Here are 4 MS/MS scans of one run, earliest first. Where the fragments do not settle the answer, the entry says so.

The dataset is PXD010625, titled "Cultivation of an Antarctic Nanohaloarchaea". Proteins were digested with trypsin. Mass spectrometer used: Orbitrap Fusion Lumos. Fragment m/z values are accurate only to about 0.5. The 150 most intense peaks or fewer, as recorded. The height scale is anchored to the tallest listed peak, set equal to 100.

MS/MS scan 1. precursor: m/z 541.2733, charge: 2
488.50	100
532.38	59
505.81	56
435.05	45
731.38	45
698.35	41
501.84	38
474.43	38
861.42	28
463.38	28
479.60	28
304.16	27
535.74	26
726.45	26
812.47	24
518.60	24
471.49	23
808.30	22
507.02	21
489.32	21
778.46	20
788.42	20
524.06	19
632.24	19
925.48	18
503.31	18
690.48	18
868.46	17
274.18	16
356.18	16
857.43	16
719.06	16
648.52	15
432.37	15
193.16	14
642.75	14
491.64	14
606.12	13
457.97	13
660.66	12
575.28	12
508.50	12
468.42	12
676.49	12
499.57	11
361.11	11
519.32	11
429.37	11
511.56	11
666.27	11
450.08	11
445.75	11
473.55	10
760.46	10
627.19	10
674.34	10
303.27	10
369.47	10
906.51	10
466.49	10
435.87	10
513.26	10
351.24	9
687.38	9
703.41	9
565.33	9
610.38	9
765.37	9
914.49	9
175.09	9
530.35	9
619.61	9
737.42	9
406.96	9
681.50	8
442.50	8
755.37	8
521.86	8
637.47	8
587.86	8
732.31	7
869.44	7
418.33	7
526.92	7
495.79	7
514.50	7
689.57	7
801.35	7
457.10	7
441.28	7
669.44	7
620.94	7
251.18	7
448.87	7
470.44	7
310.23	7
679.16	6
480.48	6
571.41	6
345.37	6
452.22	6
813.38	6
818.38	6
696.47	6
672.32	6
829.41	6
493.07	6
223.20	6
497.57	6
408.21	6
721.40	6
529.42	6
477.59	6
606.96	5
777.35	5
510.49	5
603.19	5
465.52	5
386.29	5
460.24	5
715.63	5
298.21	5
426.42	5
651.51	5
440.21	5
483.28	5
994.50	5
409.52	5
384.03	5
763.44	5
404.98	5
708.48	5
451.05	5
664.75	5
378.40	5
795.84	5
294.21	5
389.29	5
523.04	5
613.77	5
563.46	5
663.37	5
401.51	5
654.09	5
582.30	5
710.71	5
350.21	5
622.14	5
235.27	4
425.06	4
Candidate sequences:
  VGHGVGVD[+57.0215]ER - possible
  VGH[+57.0215]GVGVDER - unlikely
  [+57.0215]-VGHGVGVDER - unlikely
Measured neutral mass: 1080.532 Da
Matched peaks under the best match: {"175.09": "y1", "294.21": "b3", "304.16": "y2", "351.24": "b4", "463.38": "y8++", "532.38": "precursor-H2O++", "575.28": "y4", "632.24": "y5", "731.38": "y6", "732.31": "y6 M+1", "778.46": "b8", "788.42": "y7", "925.48": "y8"}

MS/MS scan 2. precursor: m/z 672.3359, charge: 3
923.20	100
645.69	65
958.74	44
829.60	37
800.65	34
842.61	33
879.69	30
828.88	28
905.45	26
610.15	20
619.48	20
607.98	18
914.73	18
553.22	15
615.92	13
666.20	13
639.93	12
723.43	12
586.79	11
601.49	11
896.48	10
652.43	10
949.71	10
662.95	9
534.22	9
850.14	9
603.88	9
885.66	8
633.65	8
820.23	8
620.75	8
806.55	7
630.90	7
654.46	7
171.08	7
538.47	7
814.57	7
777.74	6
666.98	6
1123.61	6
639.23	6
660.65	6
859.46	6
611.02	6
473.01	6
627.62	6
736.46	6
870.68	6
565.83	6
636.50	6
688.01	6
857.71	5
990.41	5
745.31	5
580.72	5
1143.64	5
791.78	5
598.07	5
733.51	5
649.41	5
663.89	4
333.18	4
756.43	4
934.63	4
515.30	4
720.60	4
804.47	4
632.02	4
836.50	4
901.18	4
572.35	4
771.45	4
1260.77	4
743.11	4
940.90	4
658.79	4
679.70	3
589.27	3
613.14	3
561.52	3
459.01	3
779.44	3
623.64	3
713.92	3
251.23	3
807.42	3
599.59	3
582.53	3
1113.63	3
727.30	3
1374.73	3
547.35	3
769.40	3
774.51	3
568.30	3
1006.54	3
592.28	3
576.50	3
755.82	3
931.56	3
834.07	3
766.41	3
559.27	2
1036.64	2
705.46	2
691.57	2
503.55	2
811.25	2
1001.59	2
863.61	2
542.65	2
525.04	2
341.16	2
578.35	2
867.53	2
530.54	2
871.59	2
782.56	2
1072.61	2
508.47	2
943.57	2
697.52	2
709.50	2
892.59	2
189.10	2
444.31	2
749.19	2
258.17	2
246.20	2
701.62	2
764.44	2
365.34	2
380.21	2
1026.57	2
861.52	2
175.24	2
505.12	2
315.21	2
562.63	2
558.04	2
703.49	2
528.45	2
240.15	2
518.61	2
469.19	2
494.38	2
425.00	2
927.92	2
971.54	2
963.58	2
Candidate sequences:
  VASTGPQNHSLTRDE[+57.0215]FAK - unlikely
  VASTGPQNHSLTRD[+57.0215]EFAK - unlikely
  VASTGPQNH[+57.0215]SLTRDEFAK - unlikely
Measured neutral mass: 2013.986 Da
Matched peaks under the best match: {"171.08": "b2", "258.17": "b3", "534.22": "y4-NH3 or y13+++", "553.22": "y14+++ or y9-H2O++", "586.79": "y15+++", "615.92": "y16+++", "666.20": "y5", "800.65": "y13++", "828.88": "y14++", "879.69": "y15++", "905.45": "y7-H2O", "923.20": "y16++", "949.71": "y17-H2O++", "958.74": "y17++", "1036.64": "y8", "1123.61": "y9", "1260.77": "y10", "1374.73": "y11"}

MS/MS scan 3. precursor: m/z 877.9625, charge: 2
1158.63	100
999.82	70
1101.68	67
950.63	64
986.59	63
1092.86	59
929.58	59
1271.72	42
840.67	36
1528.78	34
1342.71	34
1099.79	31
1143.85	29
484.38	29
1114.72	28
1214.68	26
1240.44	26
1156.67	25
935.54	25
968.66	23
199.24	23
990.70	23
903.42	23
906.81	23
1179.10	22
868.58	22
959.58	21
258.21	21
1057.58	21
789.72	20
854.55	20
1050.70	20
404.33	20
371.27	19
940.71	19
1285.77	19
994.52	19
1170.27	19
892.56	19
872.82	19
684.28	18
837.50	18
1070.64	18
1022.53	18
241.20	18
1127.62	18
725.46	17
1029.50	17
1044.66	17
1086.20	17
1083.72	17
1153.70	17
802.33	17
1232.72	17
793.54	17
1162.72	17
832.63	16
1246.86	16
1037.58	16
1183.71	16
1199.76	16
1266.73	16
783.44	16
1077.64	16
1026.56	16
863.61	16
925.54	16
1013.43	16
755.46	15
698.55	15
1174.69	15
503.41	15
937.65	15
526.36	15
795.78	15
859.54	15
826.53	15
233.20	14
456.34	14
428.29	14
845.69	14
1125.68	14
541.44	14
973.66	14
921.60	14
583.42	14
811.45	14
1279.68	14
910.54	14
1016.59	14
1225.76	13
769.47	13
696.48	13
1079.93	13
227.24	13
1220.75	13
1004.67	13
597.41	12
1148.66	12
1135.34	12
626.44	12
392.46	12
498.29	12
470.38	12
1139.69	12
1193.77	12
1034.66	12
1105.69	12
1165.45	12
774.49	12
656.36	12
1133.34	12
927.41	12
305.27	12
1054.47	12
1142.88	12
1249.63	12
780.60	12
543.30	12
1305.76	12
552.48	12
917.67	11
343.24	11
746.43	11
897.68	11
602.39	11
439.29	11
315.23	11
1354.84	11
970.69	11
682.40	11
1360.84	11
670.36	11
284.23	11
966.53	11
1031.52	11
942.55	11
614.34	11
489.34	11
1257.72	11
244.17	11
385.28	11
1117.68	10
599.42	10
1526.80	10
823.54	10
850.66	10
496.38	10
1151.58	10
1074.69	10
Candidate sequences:
  LIGEALGDPDD[+57.0215]VVVASK - unlikely
  LIGEALGDPD[+57.0215]DVVVASK - unlikely
  LIGEALGD[+57.0215]PDDVVVASK - unlikely
Measured neutral mass: 1753.910 Da
Matched peaks under the best match: {"199.24": "a2", "227.24": "b2", "284.23": "b3", "305.27": "y3", "385.28": "a4", "404.33": "y4", "456.34": "a5", "484.38": "b5", "503.41": "y5", "597.41": "b6", "602.39": "y6", "626.44": "a7", "769.47": "b8", "774.49": "y7", "986.59": "y9", "1101.68": "y10", "1158.63": "y11", "1271.72": "y12", "1342.71": "y13", "1528.78": "y15"}

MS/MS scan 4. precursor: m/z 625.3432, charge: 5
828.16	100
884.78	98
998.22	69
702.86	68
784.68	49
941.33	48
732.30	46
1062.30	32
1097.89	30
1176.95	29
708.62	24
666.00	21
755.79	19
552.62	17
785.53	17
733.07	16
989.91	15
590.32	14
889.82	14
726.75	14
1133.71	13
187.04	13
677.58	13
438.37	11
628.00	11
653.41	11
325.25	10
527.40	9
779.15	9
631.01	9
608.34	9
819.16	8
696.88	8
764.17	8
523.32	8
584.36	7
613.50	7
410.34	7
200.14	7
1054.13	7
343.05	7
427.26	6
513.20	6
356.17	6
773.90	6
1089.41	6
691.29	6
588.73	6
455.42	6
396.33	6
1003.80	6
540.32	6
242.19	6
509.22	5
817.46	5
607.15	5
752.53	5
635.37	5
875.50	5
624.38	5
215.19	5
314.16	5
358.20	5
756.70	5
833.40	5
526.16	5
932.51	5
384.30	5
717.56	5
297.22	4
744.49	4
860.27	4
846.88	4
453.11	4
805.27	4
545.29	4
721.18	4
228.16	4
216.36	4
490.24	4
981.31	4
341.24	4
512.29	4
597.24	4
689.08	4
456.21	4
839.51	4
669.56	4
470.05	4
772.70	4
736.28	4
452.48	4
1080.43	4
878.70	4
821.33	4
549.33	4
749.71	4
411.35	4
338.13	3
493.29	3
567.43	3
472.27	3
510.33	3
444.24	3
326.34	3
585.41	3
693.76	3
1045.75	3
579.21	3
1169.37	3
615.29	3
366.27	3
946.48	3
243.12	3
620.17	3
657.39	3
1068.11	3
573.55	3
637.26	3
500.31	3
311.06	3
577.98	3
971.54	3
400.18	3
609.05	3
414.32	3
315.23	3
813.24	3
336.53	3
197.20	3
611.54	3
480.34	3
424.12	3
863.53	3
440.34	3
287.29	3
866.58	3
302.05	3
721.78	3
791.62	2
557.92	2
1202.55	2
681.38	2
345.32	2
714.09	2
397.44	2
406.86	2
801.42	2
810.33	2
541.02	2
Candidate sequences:
  GALTIAGSVSAAQNLISTLKAETSLYETRR selected as M+1 - probable
Measured neutral mass: 3121.680 Da (M+1 peak) | Order not fixed by the main ion series: G1-L3, T4-I5, S8-V9, I16-R30
Matched peaks: {"242.19": "b3", "325.25": "b4-H2O", "438.37": "b5-H2O", "527.40": "b6", "584.36": "b7", "585.41": "b7 M+1", "590.32": "y15+++", "628.00": "y16+++", "653.41": "b8-H2O", "666.00": "y17+++", "677.58": "y11++ or b15++", "708.62": "y18+++", "732.30": "y19+++", "755.79": "y20+++", "784.68": "y13++ or y21+++", "828.16": "y14++ or b18++", "884.78": "y15++", "889.82": "y25+++", "941.33": "y16++", "998.22": "y17++", "1062.30": "y18++", "1097.89": "y19++", "1176.95": "y21++"}